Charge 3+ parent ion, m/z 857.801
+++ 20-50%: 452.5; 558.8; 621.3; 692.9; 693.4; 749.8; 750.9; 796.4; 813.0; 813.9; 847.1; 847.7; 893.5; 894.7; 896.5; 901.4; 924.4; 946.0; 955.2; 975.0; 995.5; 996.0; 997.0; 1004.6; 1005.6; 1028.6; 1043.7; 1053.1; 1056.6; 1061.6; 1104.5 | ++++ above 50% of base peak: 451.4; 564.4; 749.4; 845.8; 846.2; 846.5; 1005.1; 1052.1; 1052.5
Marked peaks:
y1 451.4
y2 564.4
y5 893.5
y6 1056.6
y9(2+) 692.9
b15(2+) 1004.6
b11-H2O(2+) 749.4
b15-H2O(2+) 995.5
b16-H2O(2+) 1052.1
y1 M+1 452.5
Top candidate: (+304.21)-DEDPLELANTLYNNTIK(+304.21)
Confidence in the match: 90%
Modified residues: a TMTpro tag on the N-terminus and a TMTpro tag on K17 | Chemical formula: C101[13C]14H185N23[15N]4O38 | Calculated monoisotopic mass: 2570.3725 Da | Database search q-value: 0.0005 | Neutral mass: 2570.381 Da

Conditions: Sampled organism(s): Macaca mulatta. Seminal fluid proteins digested on S-Trap micro with trypsin, labelled with TMTpro 18-plex in two plexes with pooled references; 2D reversed-phase fractionation (20 fractions), 140-min LC, Orbitrap Fusion SPS-MS3. Sample conditions: run type: fraction series; material: seminal fluid; mixed conditions: pre-THC, moderate THC, heavy THC and post-discontinuation samples plus pooled reference. Proteolytic enzyme: trypsin. Recorded on Orbitrap Fusion. Fragments were measured at unit resolution, so match them within 0.5 m/z.